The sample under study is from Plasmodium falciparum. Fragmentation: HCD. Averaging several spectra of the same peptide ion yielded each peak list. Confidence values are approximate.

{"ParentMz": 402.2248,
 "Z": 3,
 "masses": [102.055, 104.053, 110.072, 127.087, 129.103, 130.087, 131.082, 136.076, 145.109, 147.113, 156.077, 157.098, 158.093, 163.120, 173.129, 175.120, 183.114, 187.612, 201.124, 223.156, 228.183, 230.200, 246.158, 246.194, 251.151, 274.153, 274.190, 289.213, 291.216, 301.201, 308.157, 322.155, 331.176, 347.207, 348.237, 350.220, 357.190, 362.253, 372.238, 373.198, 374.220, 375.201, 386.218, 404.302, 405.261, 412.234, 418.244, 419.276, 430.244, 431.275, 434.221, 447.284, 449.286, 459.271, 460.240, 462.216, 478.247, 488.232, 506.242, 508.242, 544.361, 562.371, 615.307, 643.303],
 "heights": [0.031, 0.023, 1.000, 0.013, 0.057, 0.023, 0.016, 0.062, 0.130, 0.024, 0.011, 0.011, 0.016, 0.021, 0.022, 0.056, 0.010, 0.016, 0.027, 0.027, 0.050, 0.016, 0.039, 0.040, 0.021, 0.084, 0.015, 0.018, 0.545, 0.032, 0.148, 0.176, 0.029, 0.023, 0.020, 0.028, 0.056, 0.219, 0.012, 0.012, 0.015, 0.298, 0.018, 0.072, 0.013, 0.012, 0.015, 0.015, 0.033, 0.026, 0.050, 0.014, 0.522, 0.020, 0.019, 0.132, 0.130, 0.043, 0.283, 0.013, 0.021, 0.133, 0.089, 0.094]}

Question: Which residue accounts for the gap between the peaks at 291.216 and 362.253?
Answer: Observed difference: 71.037. Matching residue: alanine (A). Residue mass: 71.037.

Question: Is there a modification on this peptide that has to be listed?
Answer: Affirmative: an iTRAQ 4-plex tag on the N-terminus and an iTRAQ 4-plex tag on K8.

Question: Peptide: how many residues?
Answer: A total of 8 residues.

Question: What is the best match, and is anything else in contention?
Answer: (itraq4)-ETMHLSAK(itraq4), probability 99%

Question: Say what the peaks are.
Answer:
291.216: y1
362.253: y2
449.286: y3
562.371: y4
350.220: y5^2
274.153: b1
375.201: b2
506.242: b3
643.303: b4
322.155: b4^2
274.190: y1-NH3
431.275: y3-H2O
544.361: y4-H2O
357.190: b2-H2O
488.232: b3-H2O
246.158: a1
347.207: a2
478.247: a3
615.307: a4
173.129: int. LS-CO
183.114: int. LS-H2O
201.124: int. LS
223.156: int. HL-CO
251.151: int. HL
102.055: immonium E
104.053: immonium M
110.072: immonium H
145.109: whole tag

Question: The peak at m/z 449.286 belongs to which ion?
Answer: What appears at m/z 449.286 is y3, namely the last 3 residues (SAK), charge 1+.

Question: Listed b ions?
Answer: b1, b2, b3 and b4.

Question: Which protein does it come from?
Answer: High molecular weight rhoptry protein 2 (RhopH2, C0H571), residues 336 to 343.